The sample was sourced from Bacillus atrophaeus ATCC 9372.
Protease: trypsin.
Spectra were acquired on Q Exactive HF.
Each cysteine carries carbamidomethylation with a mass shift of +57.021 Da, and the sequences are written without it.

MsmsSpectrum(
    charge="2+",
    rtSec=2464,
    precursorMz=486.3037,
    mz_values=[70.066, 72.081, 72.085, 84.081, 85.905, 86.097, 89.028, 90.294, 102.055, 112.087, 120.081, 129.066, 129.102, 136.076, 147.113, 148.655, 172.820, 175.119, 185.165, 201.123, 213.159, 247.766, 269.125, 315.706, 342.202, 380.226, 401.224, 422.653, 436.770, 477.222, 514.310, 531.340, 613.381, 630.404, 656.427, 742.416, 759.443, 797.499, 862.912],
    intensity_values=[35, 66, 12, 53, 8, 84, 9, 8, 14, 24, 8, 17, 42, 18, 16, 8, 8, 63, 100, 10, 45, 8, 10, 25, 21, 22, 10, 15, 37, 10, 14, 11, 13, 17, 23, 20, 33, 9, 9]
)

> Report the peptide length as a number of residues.
It contains 8 residues.

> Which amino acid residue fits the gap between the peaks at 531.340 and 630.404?
The step is 99.064; valine (V) has residue mass 99.068 and matches it.

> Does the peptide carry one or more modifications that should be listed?
No.

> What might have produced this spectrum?
VIEVLSRR
Assignment confidence: 99%

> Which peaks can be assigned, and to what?
175.119 -> y1; 531.340 -> y4; 630.404 -> y5; 315.706 -> y5 2+; 759.443 -> y6; 380.226 -> y6 2+; 436.770 -> y7 2+; 213.159 -> b2; 342.202 -> b3; 401.224 -> y3-NH3; 514.310 -> y4-NH3; 613.381 -> y5-NH3; 742.416 -> y6-NH3; 185.165 -> a2; 201.123 -> int. LS; 72.081 -> immonium V; 86.097 -> immonium L/I; 102.055 -> immonium E; 112.087 -> immonium R-NH3

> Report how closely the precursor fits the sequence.
Expected m/z 486.3035; deviation +0.5 ppm.

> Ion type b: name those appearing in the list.
b2 and b3.

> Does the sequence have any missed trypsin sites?
1, located after R7.